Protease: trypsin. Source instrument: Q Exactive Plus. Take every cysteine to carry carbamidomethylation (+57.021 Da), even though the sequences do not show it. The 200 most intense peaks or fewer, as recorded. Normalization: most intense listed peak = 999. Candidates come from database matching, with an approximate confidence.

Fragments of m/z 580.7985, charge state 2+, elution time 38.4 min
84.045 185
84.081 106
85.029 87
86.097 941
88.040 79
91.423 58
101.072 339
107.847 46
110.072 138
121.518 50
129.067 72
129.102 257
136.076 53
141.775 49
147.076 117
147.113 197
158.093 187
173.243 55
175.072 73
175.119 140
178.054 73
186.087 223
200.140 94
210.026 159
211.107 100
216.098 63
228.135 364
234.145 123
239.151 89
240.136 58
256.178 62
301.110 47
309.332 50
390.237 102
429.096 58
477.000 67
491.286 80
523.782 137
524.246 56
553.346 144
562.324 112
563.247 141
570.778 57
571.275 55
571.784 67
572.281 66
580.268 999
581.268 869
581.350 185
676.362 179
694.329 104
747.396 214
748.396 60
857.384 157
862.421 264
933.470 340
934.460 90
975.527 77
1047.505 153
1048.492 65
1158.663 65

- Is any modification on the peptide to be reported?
  No, none to report.

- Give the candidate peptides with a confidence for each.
  INADANATGVSK
Estimated probability: 0.99

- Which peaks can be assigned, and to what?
  m/z 84.08: imm K-NH3
m/z 86.10: imm L/I
m/z 88.04: imm D
m/z 129.10: y1-H2O+
m/z 147.11: y1+
m/z 158.09: internal NA-CO
m/z 186.09: internal NA
m/z 200.14: a2+
m/z 211.11: b2-NH3+
m/z 228.14: b2+
m/z 234.15: y2+
m/z 390.24: y4+
m/z 491.29: y5+
m/z 562.32: y6+
m/z 571.78: precursor-H2O++
m/z 572.28: precursor-H2O++ M+1
m/z 676.36: y7+
m/z 747.40: y8+
m/z 748.40: y8+ M+1
m/z 862.42: y9+
m/z 933.47: y10+
m/z 1047.51: y11+

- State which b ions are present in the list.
  b2.

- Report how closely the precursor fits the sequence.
  Theoretical m/z = 580.7989, thus error = -0.7 ppm.

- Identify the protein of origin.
  Cleavage and polyadenylation specificity factor subunit 1 (CPSF160, Q9FGR0), residues 526 to 537 (not unique: other genes encoding it, 3).